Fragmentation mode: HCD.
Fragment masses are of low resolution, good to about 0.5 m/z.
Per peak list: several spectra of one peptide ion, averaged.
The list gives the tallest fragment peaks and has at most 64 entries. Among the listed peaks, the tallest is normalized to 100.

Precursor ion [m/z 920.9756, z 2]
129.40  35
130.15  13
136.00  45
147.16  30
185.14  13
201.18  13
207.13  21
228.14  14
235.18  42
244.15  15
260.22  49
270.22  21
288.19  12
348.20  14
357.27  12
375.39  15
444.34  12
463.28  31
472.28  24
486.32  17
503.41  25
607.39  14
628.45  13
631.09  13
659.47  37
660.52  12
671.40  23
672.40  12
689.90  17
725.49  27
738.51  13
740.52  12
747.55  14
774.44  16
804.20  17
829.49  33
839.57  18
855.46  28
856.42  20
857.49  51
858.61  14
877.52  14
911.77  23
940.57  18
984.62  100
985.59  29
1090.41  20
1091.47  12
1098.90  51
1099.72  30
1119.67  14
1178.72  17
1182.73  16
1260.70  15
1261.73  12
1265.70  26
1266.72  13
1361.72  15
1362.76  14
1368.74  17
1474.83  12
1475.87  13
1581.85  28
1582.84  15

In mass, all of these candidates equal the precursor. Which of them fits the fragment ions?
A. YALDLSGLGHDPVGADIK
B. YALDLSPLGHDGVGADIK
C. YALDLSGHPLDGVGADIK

Best fit: C
Ion types: b and y; matched: 14 for A, 18 for B and 20 for C.

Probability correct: 0.99
Annotation:
- 130.15: y1-NH3
- 147.16: y1
- 207.13: a2
- 235.18: b2
- 260.22: y2
- 348.20: b3
- 357.27: y3-H2O
- 375.39: y3
- 444.34: y9++
- 463.28: b4
- 486.32: y5-NH3
- 503.41: y5
- 659.47: y7
- 660.52: y7 13C
- 689.90: y14++
- 747.55: y15++
- 774.44: y8
- 804.20: y16++
- 829.49: a8
- 839.57: b8-H2O or y17++
- 857.49: b8
- 858.61: b8 13C
- 984.62: y10
- 985.59: y10 13C
- 1178.72: y12
- 1182.73: b11
- 1265.70: y13
- 1266.72: y13 13C
- 1581.85: b16
- 1582.84: b16 13C